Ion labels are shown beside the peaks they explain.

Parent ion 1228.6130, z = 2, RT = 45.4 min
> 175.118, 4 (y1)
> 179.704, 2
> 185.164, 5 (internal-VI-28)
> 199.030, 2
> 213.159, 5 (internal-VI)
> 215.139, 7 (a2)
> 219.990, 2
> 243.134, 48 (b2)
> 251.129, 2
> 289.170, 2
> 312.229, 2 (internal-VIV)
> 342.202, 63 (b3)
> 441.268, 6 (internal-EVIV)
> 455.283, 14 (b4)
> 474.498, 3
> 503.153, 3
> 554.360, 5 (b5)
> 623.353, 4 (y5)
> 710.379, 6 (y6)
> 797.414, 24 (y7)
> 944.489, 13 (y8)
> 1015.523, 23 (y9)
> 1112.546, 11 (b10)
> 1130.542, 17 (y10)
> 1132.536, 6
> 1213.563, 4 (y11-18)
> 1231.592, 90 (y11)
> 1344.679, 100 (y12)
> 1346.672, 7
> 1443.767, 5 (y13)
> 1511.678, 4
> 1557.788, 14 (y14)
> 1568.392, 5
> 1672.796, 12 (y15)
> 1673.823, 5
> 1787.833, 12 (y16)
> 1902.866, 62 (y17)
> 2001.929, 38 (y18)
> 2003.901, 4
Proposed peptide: IEVIVDDDNVITDAFSSSTLFR
ID confidence: 0.99
Other candidates: none close
Elemental formula: C108H170N26O39
Calculated mass: 2455.2118 Da
Share of listed intensity explained: 93%
Observed mass: 2455.211 Da

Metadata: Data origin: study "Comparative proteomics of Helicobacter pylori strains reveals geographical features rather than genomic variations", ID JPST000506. Sample details: organism: Helicobacter pylori. The sample was digested using trypsin.